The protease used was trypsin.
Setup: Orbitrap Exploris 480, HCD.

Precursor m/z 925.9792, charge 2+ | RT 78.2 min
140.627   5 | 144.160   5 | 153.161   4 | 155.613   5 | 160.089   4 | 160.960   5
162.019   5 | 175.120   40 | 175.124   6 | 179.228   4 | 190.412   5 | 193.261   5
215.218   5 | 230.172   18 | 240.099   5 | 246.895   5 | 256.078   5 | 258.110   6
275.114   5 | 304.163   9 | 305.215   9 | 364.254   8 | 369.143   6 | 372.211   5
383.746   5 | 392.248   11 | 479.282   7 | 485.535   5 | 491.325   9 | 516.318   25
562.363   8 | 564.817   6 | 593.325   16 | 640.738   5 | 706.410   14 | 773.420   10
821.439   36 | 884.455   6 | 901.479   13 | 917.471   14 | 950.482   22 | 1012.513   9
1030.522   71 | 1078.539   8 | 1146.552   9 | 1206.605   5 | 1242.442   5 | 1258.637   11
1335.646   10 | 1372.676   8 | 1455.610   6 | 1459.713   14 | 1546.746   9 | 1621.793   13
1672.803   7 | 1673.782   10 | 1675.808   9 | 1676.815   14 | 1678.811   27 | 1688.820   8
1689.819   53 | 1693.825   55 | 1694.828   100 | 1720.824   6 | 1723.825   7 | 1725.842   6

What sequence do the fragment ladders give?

At charge 2+, a precursor m/z of 925.9792 gives a neutral mass of 1849.944 Da.

Start at 19.018 (water plus a proton) and follow the y series from the C-terminus:
y1 175.120: +156.102 = R
y2 304.163: +129.043 = E
y4 516.318: +212.155 = tentatively L/I + V, order unknown
y6 773.420: +257.102 = tentatively A + W, or E + Q, order unknown
y7 901.479: +128.059 = Q
y8 1030.522: +129.043 = E
y10 1258.637: +228.115 = tentatively D + L/I, or E + V, order unknown
y11 1372.676: +114.039 = N
y12 1459.713: +87.037 = S
Gap from the last y ion to MH+: 391.24 = S with the terminal +304.21

Start at 1.007 (a proton) and follow the b series from the N-terminus:
b1 392.248: +391.241 = S with the terminal +304.21
b2 479.282: +87.034 = S
b3 593.325: +114.043 = N
b4 706.410: +113.085 = L/I
b5 821.439: +115.029 = D
b6 950.482: +129.043 = E
b7 1078.539: +128.057 = Q
b8 1206.605: +128.066 = Q
b9 1335.646: +129.041 = E

What the steps support is (+304.21)-SSNLDEQQE<212.155>ER; they leave the rest open. Each L may be isoleucine.

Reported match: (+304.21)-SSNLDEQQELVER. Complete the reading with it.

LV accounts for the 212.155 gap (calc. 212.152).
The peptide's calculated mass is 1849.934 Da.

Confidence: 99%
Peak annotations:
175.120 → y1+
240.099 → int. EQ-H2O
258.110 → int. EQ
304.163 → y2+
305.215 → whole tag
364.254 → a1+
392.248 → b1+
479.282 → b2+
516.318 → y4+
593.325 → b3+
706.410 → b4+
773.420 → y6+
821.439 → b5+
884.455 → y7-NH3+
901.479 → y7+
917.471 → prec-NH3++
950.482 → b6+
1012.513 → y8-H2O+
1030.522 → y8+
1078.539 → b7+
1206.605 → b8+
1258.637 → y10+
1335.646 → b9+
1372.676 → y11+
1459.713 → y12+